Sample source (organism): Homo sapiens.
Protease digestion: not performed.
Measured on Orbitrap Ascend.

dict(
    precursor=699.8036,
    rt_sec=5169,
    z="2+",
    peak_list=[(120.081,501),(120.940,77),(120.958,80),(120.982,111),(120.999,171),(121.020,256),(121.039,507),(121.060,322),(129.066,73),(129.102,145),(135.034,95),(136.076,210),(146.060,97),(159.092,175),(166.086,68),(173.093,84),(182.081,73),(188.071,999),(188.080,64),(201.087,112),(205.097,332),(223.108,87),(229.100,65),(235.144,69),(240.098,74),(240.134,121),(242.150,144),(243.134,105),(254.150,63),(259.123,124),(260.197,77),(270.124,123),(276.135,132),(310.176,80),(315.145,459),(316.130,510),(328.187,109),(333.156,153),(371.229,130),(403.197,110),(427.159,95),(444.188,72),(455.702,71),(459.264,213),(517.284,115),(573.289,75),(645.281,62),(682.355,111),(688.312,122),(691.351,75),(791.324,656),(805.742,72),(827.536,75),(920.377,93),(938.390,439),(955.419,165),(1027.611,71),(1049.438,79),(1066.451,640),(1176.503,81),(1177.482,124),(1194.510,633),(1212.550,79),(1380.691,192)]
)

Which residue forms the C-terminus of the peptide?
It is tryptophan (W).

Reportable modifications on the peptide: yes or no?
None to report.

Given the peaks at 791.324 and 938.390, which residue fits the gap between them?
Gap 147.066: phenylalanine (F), residue mass 147.068.

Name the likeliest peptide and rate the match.
#1 KELSDDCFQQW | 99%

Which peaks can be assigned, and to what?
- b7, 791.324
- b9, 1066.451
- b10, 1194.510
- y2-NH3, 316.130
- immonium F, 120.081
- y2-H2O, 315.145
- b8, 938.390
- y1, 205.097
- immonium W, 159.092
- y2, 333.156
- FQ internal, 276.135
- b3, 371.229
- b10-NH3, 1177.482
- b6, 688.312
- b2-H2O, 240.134
- EL internal, 243.134
- b8-H2O, 920.377
- b10-H2O, 1176.503
- b5, 573.289
- y3-NH3, 444.188

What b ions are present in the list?
b3, b5, b6, b7, b8, b9 and b10.

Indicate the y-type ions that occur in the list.
y1 and y2.

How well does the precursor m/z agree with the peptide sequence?
The m/z should be 699.8034 in theory, so the error is +0.3 ppm.

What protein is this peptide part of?
Lysosomal Pro-X carboxypeptidase (PRCP, P42785), residues 388 to 398.